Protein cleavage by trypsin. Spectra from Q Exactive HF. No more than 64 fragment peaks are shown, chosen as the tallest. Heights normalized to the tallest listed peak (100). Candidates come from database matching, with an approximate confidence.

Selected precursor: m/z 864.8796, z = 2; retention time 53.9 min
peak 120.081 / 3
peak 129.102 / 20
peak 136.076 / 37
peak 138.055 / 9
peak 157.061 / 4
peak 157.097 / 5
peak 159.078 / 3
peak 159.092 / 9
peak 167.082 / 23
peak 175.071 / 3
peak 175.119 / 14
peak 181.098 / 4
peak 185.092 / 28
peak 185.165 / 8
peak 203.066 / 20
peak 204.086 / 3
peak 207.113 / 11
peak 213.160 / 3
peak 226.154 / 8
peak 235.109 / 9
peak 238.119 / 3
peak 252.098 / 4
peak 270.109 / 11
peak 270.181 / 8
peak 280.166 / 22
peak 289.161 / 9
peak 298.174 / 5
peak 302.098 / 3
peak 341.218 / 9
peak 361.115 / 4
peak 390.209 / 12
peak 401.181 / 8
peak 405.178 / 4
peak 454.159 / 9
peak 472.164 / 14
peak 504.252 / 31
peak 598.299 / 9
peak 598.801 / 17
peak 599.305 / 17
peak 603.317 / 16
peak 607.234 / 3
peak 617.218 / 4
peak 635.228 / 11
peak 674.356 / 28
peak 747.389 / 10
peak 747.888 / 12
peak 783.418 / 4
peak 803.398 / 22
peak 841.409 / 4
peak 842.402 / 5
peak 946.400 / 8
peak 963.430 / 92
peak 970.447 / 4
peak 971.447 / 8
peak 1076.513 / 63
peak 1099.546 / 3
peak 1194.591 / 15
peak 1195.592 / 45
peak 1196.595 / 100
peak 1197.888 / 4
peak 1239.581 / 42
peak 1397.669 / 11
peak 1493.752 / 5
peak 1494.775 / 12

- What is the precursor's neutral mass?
  Subtract 1.00728 from the m/z and multiply the result by 2: 1727.745 Da.

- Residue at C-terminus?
  Arginine (R).

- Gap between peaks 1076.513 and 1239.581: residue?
  gap=163.068; residue=tyrosine (Y); residue mass=163.063

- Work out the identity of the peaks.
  {"y9": 963.430, "y10": 1076.513, "y11": 1239.581, "Y immonium": 136.076, "y5": 504.252, "y7": 674.356, "y8": 803.398, "b2": 203.066, "y6": 603.317, "b5-H2O": 472.164, "y1": 175.119, "y4": 390.209, "b6-H2O": 635.228, "y3": 289.161, "y9-NH3": 946.400, "C(cam)EA internal": 361.115, "DEG internal": 302.098, "a2": 175.071, "GT internal": 159.078}

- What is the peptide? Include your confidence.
  SDEGTYIC(cam)EAVNTGGR (0.99)